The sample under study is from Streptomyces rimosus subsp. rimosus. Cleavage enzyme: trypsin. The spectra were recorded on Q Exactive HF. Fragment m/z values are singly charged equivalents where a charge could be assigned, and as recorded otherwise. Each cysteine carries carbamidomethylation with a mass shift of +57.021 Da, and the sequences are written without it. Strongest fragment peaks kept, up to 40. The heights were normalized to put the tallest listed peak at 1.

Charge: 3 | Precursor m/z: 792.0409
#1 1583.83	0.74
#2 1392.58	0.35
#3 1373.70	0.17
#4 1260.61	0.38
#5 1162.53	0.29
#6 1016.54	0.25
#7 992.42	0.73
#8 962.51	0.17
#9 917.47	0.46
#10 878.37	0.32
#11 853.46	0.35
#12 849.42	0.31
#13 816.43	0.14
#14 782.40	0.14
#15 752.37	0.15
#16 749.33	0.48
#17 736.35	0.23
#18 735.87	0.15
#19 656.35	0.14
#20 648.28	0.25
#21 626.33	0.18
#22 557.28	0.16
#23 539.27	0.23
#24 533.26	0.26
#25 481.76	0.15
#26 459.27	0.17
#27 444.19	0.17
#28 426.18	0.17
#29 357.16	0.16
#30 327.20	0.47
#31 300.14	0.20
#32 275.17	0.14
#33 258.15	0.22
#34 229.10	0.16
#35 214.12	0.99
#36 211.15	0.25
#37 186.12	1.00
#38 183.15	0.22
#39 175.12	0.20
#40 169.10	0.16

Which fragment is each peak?
internal-LP-CO (183.15), a2 (186.12), internal-LP (211.15), b2 (214.12), internal-PM (229.10), y2-NH3 (258.15), y2 (275.17), internal-PMA (300.14), b3 (327.20), internal-PMAG (357.16), internal-PMAGS (444.19), y4 (533.26), internal-PMAGSI (557.28), b6 (626.33), y5 (648.28), y6 (749.33), b8-H2O (752.37), y7 (878.37), y8 (992.42), y10 (1162.53), y12 (1392.58)

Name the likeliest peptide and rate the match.
NVLPMAGSIVDDGLNETDEEQK
Conf.: very strong, 99%